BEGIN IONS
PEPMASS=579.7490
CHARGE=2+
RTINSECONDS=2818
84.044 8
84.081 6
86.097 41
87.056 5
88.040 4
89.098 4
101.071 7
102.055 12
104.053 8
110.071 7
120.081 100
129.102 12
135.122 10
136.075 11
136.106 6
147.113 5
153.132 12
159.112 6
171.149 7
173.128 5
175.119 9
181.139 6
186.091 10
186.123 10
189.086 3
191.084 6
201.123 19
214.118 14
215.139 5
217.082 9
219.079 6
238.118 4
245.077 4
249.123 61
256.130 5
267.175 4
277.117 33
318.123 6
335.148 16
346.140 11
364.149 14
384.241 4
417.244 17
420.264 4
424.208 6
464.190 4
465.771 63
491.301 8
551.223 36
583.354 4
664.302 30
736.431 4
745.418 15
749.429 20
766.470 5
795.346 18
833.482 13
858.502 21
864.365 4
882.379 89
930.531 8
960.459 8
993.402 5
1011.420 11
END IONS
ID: FESMLSEC(cam)R
Chance of being right: 99%
Modified residues: carbamidomethylation on C8; Theoretical neutral mass: 1157.4845 Da; Bonds covered: 8 of 8; Taxon: Homo sapiens; Neutral mass: 1157.483 Da; Residues the ladder does not order: none
Fragment matches: imm(E-H2O) (84.044), imm(L/I) (86.097), imm(E) (102.055), imm(M) (104.053), imm(F) (120.081), int LS-CO (173.128), y1 (175.119), int ES-CO (189.086), int SM-CO (191.084), int LS (201.123), int ES (217.082), int SM (219.079), a2 (249.123), b2 (277.117), y2-NH3 (318.123), y2 (335.148), b3-H2O (346.140), b3 (364.149), y3 (464.190), y4 (551.223), y5 (664.302), y6 (795.346), y7-H2O (864.365), y7 (882.379), y8-H2O (993.402), y8 (1011.420)

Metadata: The specimen is from Homo sapiens. Conditions of this sample: strain: HCA2-hTert; material: primary fibroblasts; genotype: ATG7 knockout; treatment: heavy SILAC labeling (13C6 Arg, 13C6 Lys); time: 6 days of labeling; medium: SILAC MEM with 15% dialyzed FBS; setting: confluent quiescent culture. Fragmentation mode: HCD.